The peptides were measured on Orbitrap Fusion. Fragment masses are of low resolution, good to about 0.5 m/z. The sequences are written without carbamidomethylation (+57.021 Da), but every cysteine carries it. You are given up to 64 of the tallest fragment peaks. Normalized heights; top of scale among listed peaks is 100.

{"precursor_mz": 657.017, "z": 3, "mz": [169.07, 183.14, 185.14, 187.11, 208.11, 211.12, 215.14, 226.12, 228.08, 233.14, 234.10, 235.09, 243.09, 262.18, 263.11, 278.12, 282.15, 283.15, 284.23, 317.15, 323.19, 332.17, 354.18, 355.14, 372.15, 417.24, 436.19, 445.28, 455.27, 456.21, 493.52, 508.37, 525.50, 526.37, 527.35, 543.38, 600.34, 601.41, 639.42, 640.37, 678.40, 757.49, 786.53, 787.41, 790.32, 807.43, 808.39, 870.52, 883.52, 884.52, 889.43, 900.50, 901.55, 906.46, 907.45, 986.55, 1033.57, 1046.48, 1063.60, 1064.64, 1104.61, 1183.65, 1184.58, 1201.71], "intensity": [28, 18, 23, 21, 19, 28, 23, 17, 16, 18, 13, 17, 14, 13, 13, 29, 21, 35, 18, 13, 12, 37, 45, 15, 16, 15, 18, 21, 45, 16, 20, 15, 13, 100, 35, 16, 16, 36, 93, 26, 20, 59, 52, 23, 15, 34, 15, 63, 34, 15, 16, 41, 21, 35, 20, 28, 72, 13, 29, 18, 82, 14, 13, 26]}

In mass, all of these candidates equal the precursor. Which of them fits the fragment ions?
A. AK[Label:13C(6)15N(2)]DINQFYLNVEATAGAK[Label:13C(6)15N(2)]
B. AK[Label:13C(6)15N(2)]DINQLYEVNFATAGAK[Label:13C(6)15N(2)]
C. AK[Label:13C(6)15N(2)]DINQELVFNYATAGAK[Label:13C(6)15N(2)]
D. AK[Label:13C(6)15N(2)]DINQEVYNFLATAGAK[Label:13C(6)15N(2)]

D, which is AK[Label:13C(6)15N(2)]DINQEVYNFLATAGAK[Label:13C(6)15N(2)]. In terms of matched b and y ions, the counts are 12 for A, 14 for B, 15 for C and 18 for D.

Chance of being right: 0.99
Fragment ions:
mz,ion
226.12,y2
283.15,y3
354.18,y4
455.27,y5
526.37,y6
639.42,y7
786.53,y8
900.50,y9
1063.60,y10
323.19,b3
436.19,b4
678.40,b6
807.43,b7
906.46,b8
1183.65,b10
889.43,b8-NH3
208.11,b2 or y2-H2O
355.14,y4 isotope
456.21,y5 isotope
527.35,y6 isotope
640.37,y7 isotope
787.41,y8 isotope
901.55,y9 isotope
907.45,b8 isotope
1064.64,y10 isotope
1184.58,b10 isotope